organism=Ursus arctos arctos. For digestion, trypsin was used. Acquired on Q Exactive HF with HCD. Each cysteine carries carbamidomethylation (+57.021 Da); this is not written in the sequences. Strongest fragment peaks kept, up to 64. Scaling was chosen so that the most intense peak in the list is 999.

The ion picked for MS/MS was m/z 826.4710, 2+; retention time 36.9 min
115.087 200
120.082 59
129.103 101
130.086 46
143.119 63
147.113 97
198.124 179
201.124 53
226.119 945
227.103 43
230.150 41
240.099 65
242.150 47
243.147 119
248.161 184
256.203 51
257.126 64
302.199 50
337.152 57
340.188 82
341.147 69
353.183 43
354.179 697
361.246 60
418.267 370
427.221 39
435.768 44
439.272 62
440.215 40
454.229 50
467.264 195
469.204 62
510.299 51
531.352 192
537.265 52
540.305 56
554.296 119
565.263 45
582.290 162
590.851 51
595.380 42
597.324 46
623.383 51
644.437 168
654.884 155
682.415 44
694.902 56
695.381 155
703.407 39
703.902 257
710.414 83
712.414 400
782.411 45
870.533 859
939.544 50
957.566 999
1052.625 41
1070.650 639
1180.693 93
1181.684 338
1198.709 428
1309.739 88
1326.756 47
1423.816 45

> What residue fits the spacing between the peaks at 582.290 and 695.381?
It works out to 113.091, which fits leucine or isoleucine (L/I) (residue mass 113.084).

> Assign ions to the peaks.
957.566 [y9], 226.119 [int. PQ], 870.533 [y8], 354.179 [int. PQQ], 1070.650 [y10], 1198.709 [y11], 712.414 [y13(2+)], 418.267 [y4], 1181.684 [y11-NH3], 703.902 [y13-NH3(2+)], 467.264 [int. PQQL], 531.352 [y5], 248.161 [y2], 198.124 [int. PQ-CO], 644.437 [y6], 582.290 [b5], 695.381 [b6], 654.884 [y12-H2O(2+)], 554.296 [a5], 129.103 [y1-H2O], 147.113 [y1], 1180.693 [y11-H2O], 1309.739 [y12-NH3], 340.188 [int. PEL], 341.147 [int. DPQ], 257.126 [int. QQ], 469.204 [int. DPQQ], 361.246 [y3], 201.124 [a2], 623.383 [int. PELLGL], 590.851 [y11-H2O(2+)], 454.229 [b4], 1326.756 [y12], 242.150 [int. QL], 130.086 [y1-NH3], 1423.816 [y13], 565.263 [b5-NH3], 782.411 [b7], 435.768 [y8(2+)], 227.103 [int. PE], 230.150 [y2-H2O], 427.221 [int. LSPE], 703.407 [y13-H2O(2+)]

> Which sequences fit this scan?
1) LDPQQLSPELLGLTK - 0.99

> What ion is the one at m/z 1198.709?
The peak at m/z 1198.709 is assigned to y11, which represents the last 11 residues (QLSPELLGLTK), charge 1+.

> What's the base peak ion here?
You are looking at y9 at m/z 957.566, which corresponds to the last 9 residues (SPELLGLTK), charge 1+.

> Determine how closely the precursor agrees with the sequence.
+5.0 ppm, based on a calculated m/z of 826.4669.

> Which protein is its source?
Peptidoglycan recognition protein 2 (PGLYRP2, A0A452SWB4, Ursus americanus), residues 83 to 97 (other genes whose proteins hold it: 1).